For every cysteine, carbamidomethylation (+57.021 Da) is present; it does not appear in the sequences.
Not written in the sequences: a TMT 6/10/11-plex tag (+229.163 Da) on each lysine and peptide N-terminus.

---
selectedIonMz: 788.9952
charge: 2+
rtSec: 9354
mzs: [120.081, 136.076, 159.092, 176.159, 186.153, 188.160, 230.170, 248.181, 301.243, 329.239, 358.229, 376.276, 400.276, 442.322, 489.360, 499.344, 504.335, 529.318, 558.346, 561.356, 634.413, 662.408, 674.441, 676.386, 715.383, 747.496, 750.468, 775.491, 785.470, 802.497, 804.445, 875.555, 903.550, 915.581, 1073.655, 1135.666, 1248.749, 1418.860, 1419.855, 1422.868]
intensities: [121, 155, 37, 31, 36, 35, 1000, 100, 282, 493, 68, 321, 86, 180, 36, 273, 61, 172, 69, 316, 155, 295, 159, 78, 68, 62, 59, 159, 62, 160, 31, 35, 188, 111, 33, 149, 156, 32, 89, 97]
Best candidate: VLGYIQLGQK, probability 99%
Formula: C68[13C]8H127N15[15N]2O18
Precursor mass error: +0.3 ppm
Explained intensity: 79%
Bonds covered: 9 of 9
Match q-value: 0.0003
Taxon: Homo sapiens
Measured neutral mass: 1575.976 Da
Residues the ladder does not order: none
Peak labels: 376.28 is y1, 504.34 is y2, 561.36 is y3, 674.44 is y4, 802.50 is y5, 915.58 is y6, 1135.67 is y8, 1248.75 is y9, 329.24 is b1, 442.32 is b2, 499.34 is b3, 662.41 is b4, 775.49 is b5, 903.55 is b6, 1073.66 is b8, 785.47 is y5-NH3, 301.24 is a1, 634.41 is a4, 747.50 is a5, 875.56 is a6, 136.08 is imm(Y), 230.17 is tag ion

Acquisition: The material is from Homo sapiens. The sample: material: lung tissue; clinical group: never-smoker lung adenocarcinoma without EGFR or ALK alteration; extract: tryptic peptides, high-pH reversed-phase fraction, global proteome; fraction: 5. Enzyme: trypsin. Instrument used: Q Exactive. Fragmentation used: HCD.